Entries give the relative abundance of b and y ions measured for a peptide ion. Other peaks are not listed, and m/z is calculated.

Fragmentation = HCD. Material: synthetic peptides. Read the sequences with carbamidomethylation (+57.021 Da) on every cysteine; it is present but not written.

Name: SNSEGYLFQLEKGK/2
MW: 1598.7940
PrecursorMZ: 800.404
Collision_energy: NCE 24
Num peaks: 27
147.113 6 y1
202.082 34 b2
204.134 38 y2
289.114 18 b3
332.229 37 y3
418.157 15 b4
461.272 26 y4
475.178 6 b5
574.356 30 y5
591.830 16 y10(2+)
638.242 14 b6
656.351 25 y11(2+)
699.867 100 y12(2+)
702.414 32 y6
751.326 13 b7
756.888 17 y13(2+)
849.483 82 y7
898.394 7 b8
962.567 62 y8
1026.453 7 b9
1125.630 18 y9
1139.537 10 b10
1182.652 71 y10
1268.579 10 b11
1311.694 15 y11
1396.674 6 b12
1398.726 18 y12

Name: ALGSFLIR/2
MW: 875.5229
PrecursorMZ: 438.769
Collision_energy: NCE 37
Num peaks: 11
175.119 28 y1
185.128 17 b2
242.150 3 b3
274.681 1 y4(2+)
288.203 8 y2
329.182 1 b4
401.287 11 y3
548.355 11 y4
635.388 12 y5
692.409 100 y6
805.493 4 y7

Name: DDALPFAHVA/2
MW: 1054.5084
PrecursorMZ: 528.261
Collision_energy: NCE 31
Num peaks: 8
231.061 62 b2
302.098 100 b3
321.174 15 y6(2+)
326.182 23 y3
397.219 11 y4
641.341 71 y6
754.425 7 y7
825.462 5 y8

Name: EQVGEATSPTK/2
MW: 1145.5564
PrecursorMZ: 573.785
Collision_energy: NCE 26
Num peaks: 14
147.113 6 y1
248.160 3 y2
258.108 38 b2
345.213 16 y3
357.177 11 b3
432.245 13 y4
445.235 26 y9(2+)
533.293 19 y5
543.241 4 b5
604.330 55 y6
715.326 3 b7
733.373 16 y7
790.394 100 y8
889.463 62 y9